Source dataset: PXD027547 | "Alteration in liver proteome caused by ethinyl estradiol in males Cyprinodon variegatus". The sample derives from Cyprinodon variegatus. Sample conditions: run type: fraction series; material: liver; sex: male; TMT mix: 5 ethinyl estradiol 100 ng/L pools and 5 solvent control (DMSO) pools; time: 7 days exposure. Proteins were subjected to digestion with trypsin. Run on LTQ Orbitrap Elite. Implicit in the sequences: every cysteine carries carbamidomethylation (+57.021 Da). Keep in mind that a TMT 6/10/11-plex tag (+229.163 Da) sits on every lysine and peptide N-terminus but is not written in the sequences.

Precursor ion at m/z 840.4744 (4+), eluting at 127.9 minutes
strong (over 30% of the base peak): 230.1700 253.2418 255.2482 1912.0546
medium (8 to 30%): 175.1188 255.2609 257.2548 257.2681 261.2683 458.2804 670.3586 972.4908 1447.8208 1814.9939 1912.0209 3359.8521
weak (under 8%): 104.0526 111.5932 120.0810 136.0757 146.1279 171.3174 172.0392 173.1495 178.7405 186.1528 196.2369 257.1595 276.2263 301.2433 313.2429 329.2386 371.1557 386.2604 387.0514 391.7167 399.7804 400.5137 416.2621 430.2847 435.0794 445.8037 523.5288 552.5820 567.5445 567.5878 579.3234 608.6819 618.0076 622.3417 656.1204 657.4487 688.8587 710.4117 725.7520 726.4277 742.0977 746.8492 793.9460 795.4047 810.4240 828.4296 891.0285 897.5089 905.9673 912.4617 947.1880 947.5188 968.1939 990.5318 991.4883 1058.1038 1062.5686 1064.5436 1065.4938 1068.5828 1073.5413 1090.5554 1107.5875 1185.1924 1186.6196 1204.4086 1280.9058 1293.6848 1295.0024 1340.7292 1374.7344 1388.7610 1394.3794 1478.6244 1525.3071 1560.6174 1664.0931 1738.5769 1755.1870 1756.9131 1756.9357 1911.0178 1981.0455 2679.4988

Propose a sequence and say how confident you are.
VEPDGTYVKPPSSKLTYGTMVFVR, probability 99%

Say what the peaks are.
104.0526: M immonium, 120.0810: F immonium, 136.0757: Y immonium, 175.1188: y1, 230.1700: intact tag, 257.1595: y2-NH3, 301.2433: a1, 329.2386: b1, 371.1557: internal PDGT, 430.2847: a2, 458.2804: b2, 670.3586: b4, 726.4277: internal PPSSK, 810.4240: b6-H2O, 828.4296: b6, 947.1880: b20+++, 947.5188: y15-H2O++, 972.4908: y8, 991.4883: b7, 1062.5686: a8, 1073.5413: y9, 1090.5554: b8, 1185.1924: b16-H2O++, 1186.6196: y10, 1447.8208: b9, 1814.9939: y14, 1912.0546: y15

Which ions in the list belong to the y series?
y1, y8, y9, y10, y14 and y15.

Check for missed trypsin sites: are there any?
1, located after K14.